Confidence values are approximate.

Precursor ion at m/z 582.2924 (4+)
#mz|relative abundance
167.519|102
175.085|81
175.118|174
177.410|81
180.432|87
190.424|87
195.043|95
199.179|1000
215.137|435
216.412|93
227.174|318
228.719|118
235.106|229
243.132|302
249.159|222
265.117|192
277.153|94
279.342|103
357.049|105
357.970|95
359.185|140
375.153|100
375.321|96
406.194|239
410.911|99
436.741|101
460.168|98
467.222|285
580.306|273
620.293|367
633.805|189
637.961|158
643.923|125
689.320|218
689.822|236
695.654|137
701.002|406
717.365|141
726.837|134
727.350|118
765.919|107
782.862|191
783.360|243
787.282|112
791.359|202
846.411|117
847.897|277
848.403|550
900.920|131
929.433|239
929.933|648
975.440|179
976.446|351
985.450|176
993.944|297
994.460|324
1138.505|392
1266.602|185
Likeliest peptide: LLLEYLEE(+57.02)KYEEHLYER
Assignment confidence: fair
Could also be: LLLEYLEEK(+57.02)YEEHLYER [speculative]; LLLEYLE(+57.02)EKYEEHLYER [speculative]
Organism: Schistosoma japonicum
Interpreted peaks, taking the likeliest candidate: 175.118 y(1); 467.222 y(3); 580.306 y(4); 717.365 y(5); 359.185 y(5)++; 846.411 y(6); 975.440 y(7); 1138.505 y(8); 1266.602 y(9); 633.805 y(9)++; 726.837 y(10)++; 791.359 y(11)++; 847.897 y(12)++; 929.433 y(13)++; 993.944 y(14)++; 227.174 b(2); 985.450 y(14)-NH3++; 199.179 a(2); 406.194 int LEY; 848.403 y(12)++ isotope

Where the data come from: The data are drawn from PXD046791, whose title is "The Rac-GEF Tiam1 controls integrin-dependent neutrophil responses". The sample derives from Mus musculus. Sample conditions: material: neutrophils; treatment: fMLP; bait GST-Rac1-G15A; extract: GST-Rac1-G15A pull-down, high-pH reversed-phase fractions. The protease here was trypsin. These are HCD spectra acquired on Orbitrap Fusion Lumos.